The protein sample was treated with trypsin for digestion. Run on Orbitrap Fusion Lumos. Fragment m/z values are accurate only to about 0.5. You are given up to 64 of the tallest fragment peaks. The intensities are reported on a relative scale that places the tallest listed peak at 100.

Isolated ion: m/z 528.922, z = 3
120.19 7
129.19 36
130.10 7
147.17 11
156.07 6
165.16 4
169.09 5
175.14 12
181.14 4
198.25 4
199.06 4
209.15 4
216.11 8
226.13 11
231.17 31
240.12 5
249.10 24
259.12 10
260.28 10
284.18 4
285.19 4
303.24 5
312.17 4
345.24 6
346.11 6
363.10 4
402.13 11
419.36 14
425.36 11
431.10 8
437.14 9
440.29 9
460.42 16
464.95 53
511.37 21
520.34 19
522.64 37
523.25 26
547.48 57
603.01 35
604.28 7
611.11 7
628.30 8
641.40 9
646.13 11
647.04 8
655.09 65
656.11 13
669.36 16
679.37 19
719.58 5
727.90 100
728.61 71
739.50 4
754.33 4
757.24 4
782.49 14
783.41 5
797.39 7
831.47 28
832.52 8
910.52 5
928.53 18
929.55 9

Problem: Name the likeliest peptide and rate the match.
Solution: EFSQSSHLQTHQR [near certain, 99%]

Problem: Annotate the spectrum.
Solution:
| m/z | ion |
|---|---|
| 175.14 | y1 |
| 303.24 | y2 |
| 440.29 | y3 |
| 669.36 | y5 |
| 782.49 | y6 |
| 460.42 | y7 2+ |
| 547.48 | y9 2+ |
| 655.09 | y11 2+ |
| 437.14 | y11 3+ |
| 728.61 | y12 2+ |
| 522.64 | b9 2+ |
| 285.19 | y2-H2O |
| 259.12 | b2-H2O |
| 346.11 | b3-H2O |
| 249.10 | a2 |
| 402.13 | b7 2+ or y10-H2O 3+ |
| 120.19 | immonium F |
| 783.41 | y6 M+1 |

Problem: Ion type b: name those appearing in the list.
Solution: b9.